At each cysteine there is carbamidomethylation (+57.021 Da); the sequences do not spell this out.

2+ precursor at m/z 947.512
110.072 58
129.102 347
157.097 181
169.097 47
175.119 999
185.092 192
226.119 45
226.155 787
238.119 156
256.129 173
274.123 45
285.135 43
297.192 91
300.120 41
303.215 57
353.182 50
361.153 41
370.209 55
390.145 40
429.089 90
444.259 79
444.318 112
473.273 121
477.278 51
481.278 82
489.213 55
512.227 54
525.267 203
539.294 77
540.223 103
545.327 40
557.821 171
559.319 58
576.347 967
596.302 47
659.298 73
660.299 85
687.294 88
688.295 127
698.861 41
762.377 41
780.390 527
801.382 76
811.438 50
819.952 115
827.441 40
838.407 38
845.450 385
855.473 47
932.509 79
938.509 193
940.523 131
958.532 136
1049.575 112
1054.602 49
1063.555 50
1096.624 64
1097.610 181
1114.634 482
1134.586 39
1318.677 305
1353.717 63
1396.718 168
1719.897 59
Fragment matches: 175.119 y1 +R | 303.215 y2 +K | 477.278 y4 +SS | 576.347 y5 +V | 845.450 y8 +PGD | 1114.634 y10 +LR | 557.821 y10^2+ | 819.952 y15^2+ | 855.473 y16^2+ +A | 185.092 b2 +SP | 256.129 b3 +A | 353.182 b4 +P | 481.278 b5 +K | 780.390 b8 +PSD | 1049.575 b10 +LR | 1318.677 b13 +PGD | 1719.897 b17 | 559.319 y5-NH3 | 827.441 y8-H2O | 1096.624 y10-H2O | 1097.610 y10-NH3 | 1396.718 y13-NH3 | 698.861 y13-NH3^2+ | 811.438 y15-NH3^2+ | 238.119 b3-H2O | 762.377 b8-H2O | 157.097 a2 | 938.509 precursor-H2O^2+ | 169.097 int PA | 226.155 int PK | 297.192 int APK | 300.120 int PSD | 525.267 int PKPSD
Putative IDs:
- SPAPKPSDLRPGDVSSKR (0.99)
Modifications: none
Molecular formula: C80H136N26O27
Matched intensity: 74%
Protein's organism: Homo sapiens
Order taken from the database: S1-P2, P6-D8, L9-R10, P11-D13

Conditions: Source species: Homo sapiens. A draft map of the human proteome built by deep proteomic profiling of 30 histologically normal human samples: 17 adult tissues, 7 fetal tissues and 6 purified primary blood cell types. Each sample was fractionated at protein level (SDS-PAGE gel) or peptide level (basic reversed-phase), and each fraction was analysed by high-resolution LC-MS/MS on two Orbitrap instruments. The digesting enzyme was trypsin. Ions fragmented via HCD.